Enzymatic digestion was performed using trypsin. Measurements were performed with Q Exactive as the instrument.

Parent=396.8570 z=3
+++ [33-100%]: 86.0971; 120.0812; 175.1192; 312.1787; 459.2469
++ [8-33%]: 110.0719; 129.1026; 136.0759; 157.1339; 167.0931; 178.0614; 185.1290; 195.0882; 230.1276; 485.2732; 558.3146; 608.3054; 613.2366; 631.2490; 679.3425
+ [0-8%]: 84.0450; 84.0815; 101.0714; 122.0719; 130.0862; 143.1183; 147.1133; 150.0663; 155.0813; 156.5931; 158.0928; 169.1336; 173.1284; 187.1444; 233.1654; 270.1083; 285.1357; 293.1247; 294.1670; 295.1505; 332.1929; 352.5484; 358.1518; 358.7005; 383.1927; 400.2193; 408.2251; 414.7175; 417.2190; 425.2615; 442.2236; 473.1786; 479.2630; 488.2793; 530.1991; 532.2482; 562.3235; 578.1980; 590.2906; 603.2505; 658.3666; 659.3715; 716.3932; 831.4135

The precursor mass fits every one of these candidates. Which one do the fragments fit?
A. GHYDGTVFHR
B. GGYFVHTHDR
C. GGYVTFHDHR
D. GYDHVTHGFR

A, that is, GHYDGTVFHR. Count of matched b and y ions: 13 for A, 1 for B, 3 for C and 4 for D.

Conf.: 99%
Assigned peaks:
m/z 110.0719: immonium H
m/z 120.0812: immonium F
m/z 136.0759: immonium Y
m/z 156.5931: y2²⁺
m/z 158.0928: y1-NH3
m/z 167.0931: a2
m/z 175.1192: y1
m/z 195.0882: b2
m/z 230.1276: y3²⁺
m/z 285.1357: int. FH
m/z 294.1670: y2-H2O
m/z 295.1505: y2-NH3
m/z 312.1787: y2
m/z 358.1518: b3
m/z 358.7005: y6²⁺
m/z 442.2236: y3-NH3
m/z 459.2469: y3
m/z 473.1786: b4
m/z 530.1991: b5
m/z 558.3146: y4
m/z 603.2505: a6
m/z 613.2366: b6-H2O
m/z 631.2490: b6
m/z 831.4135: y7